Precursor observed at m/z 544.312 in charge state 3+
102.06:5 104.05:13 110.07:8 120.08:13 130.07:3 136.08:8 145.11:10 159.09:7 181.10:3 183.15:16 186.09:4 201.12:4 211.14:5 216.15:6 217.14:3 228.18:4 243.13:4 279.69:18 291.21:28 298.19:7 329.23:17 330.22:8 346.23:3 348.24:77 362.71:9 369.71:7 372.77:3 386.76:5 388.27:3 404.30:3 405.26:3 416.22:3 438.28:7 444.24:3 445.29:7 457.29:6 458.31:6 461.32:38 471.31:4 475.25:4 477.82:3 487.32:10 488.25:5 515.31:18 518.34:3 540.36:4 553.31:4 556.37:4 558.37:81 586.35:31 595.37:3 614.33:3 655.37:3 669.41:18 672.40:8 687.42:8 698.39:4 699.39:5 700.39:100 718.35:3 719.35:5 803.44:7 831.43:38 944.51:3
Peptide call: (itraq4)-ALWANMLEPLGK(itraq4) - 99%
Elemental formula: C70[13C]6H123N17[15N]2O18S
Bonds covered: 11 of 11
Species: Mus musculus
Order taken from the database: none
Marked peaks: 102.06 imm E; 104.05 imm M; 145.11 intact tag; 159.09 imm W; 183.15 int(PL-CO); 186.09 int(AN); 211.14 int(PL); 216.15 b1; 243.13 int(LE); 279.69 y4^2+; 291.21 y1; 329.23 b2; 348.24 y2; 461.32 y3; 487.32 a3; 515.31 b3; 540.36 y4-H2O; 558.37 y4; 586.35 b4; 669.41 y5-H2O; 672.40 a5; 687.42 y5; 699.39 y11-H2O^2+; 700.39 b5; 803.44 a6; 831.43 b6; 944.51 b7

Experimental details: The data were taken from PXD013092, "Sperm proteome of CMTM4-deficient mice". Material from Mus musculus was analysed. Experimental condition: material: sperm; itraq mix: Cmtm4 knockout and wild type. The peptides come from proteins digested with trypsin. The spectra were recorded on Q Exactive.